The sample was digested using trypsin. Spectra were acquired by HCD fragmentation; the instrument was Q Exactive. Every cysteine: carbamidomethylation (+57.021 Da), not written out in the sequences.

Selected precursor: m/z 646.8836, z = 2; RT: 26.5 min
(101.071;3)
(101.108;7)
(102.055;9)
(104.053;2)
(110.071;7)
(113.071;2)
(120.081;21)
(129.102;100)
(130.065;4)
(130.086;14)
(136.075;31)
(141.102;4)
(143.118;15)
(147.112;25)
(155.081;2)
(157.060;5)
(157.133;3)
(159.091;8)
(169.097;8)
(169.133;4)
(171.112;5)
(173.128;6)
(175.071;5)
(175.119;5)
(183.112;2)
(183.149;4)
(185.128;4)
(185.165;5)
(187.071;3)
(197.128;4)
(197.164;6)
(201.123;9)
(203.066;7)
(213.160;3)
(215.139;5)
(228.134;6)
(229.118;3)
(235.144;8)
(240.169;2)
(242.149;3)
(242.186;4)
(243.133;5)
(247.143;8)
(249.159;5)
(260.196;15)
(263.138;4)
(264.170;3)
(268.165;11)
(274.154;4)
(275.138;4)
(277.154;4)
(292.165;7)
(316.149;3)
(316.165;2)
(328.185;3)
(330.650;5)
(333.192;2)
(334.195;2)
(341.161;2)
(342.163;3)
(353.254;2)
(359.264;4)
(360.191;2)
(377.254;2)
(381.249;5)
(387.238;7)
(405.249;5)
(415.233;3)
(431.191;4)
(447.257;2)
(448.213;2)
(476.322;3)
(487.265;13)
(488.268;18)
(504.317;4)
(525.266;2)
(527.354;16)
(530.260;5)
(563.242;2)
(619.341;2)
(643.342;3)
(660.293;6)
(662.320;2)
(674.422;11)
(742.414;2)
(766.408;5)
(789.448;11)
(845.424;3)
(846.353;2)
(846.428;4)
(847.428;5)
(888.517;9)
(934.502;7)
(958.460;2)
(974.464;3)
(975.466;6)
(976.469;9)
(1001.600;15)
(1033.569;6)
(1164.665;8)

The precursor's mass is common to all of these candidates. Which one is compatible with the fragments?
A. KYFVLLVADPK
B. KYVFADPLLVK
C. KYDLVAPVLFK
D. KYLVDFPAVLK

D
Per candidate, the matched b and y ions number 4 for A, 6 for B, 6 for C and 16 for D.

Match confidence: 99%
Annotated peaks: 147.112 -> y1, 260.196 -> y2, 359.264 -> y3, 527.354 -> y5, 674.422 -> y6, 789.448 -> y7, 888.517 -> y8, 1001.600 -> y9, 1164.665 -> y10, 292.165 -> b2, 405.249 -> b3, 504.317 -> b4, 619.341 -> b5, 766.408 -> b6, 934.502 -> b8, 1033.569 -> b9, 129.102 -> y1-H2O, 130.086 -> y1-NH3, 242.186 -> y2-H2O, 274.154 -> b2-H2O, 275.138 -> b2-NH3, 387.238 -> b3-H2O, 101.108 -> a1, 264.170 -> a2, 377.254 -> a3, 476.322 -> a4, 268.165 -> int. PAV, 316.165 -> int. FPA, 328.185 -> int. LVD, 381.249 -> int. PAVL, 415.233 -> int. FPAV, 431.191 -> int. DFPA, 120.081 -> imm F, 136.075 -> imm Y